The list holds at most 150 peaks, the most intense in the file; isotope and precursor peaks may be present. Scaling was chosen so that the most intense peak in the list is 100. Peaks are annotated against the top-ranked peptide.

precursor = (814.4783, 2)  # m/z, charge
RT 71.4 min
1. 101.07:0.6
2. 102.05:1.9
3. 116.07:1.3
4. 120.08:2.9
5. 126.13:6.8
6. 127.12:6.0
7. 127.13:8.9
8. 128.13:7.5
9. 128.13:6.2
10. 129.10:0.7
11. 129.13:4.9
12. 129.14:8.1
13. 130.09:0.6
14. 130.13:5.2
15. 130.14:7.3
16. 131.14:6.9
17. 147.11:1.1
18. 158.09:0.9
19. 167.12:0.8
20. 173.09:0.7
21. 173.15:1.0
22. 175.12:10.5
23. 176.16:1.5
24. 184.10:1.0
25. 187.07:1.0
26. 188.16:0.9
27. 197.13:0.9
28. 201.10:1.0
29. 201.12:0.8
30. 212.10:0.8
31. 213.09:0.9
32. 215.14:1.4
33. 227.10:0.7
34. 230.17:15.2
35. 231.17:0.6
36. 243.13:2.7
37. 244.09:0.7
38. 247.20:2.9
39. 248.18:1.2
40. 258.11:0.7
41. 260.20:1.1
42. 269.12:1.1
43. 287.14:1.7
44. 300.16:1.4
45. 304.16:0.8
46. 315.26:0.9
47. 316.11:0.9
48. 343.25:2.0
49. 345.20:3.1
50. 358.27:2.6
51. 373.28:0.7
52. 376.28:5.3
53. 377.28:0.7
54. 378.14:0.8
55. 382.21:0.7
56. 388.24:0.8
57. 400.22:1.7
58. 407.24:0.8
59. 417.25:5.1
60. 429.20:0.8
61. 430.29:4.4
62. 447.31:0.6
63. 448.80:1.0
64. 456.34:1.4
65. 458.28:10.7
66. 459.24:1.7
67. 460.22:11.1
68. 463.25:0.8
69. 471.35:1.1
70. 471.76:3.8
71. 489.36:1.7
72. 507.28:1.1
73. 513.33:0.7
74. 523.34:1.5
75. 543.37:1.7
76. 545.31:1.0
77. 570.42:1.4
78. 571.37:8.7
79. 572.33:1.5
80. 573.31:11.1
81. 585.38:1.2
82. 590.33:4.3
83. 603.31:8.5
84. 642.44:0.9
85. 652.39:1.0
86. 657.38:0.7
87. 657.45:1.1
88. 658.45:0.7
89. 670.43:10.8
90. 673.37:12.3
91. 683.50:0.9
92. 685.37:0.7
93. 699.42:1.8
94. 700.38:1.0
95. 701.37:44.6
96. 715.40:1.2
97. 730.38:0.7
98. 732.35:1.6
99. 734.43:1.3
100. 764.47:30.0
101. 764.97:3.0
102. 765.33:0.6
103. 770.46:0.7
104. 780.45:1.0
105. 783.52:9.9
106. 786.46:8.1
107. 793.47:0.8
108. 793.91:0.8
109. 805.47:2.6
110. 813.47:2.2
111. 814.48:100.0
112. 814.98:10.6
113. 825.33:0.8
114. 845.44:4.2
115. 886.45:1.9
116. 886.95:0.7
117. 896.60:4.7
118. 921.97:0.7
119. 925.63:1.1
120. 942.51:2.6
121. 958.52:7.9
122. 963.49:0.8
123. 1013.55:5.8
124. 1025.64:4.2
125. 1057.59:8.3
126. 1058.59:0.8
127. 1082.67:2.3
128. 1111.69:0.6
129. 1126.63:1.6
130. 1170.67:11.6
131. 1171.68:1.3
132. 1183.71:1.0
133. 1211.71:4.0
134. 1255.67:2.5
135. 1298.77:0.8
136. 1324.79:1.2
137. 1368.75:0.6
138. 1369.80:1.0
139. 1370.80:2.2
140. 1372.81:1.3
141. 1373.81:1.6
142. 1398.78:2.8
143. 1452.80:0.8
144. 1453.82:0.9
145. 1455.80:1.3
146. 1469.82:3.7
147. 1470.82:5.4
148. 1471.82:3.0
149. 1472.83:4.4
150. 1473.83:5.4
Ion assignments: y1 = 175.12; y2 = 304.16; y3 = 417.25; y5 = 603.31; y6 = 732.35; y7 = 845.44; y8 = 958.52; y9 = 1057.59; y10 = 1170.67; b1 = 458.28; b2 = 571.37; b3 = 670.43; b4 = 783.52; b5 = 896.60; b5(2+) = 448.80; b6 = 1025.64; b6(2+) = 513.33; b7 = 1082.67; b8 = 1211.71; b9 = 1324.79; y1-NH3 = 158.09; y2-NH3 = 287.14; y3-NH3 = 400.22; a1 = 430.29; a2 = 543.37; a3 = 642.44; a8 = 1183.71; precursor-H2O(2+) = 805.47; precursor(2+) = 814.48; internal LEG = 300.16; internal EGE = 316.11; internal LEGE = 429.20; immonium E = 102.05; whole tag = 230.17; reporter = 126.13; reporter = 127.12; reporter = 127.13; reporter = 128.13; reporter = 128.13; reporter = 129.13; reporter = 129.14; reporter = 130.13; reporter = 130.14; reporter = 131.14; whole tag isotope = 231.17; precursor(2+) isotope = 814.98; y9 isotope = 1058.59; y10 isotope = 1171.68
Top hit: [TMT6plex]-K[Succinyl]LVILEGELER (0.90)
Modifications: a TMT 6/10/11-plex tag on the N-terminus and succinylation on K1
Elemental formula: C70[13C]4H127N16[15N]O23
Cleavages seen: 10 of 10
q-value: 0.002
Source protein: Tropomyosin beta chain (Tpm2, P58774)
Position in protein: 168-178
Observed mass: 1626.942 Da
Order not fixed by the main ion series: none

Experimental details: Species: Mus musculus. Conditions of this sample: strain: C57BL/6J; material: quadriceps muscle; extract: TiO2 phosphopeptide enrichment (acetyl-lysine flow-through); sex: male; mixed groups: young, aged, aged + Corylin, pooled reference. Proteins were proteolysed with trypsin. Instrument = Orbitrap Fusion Lumos.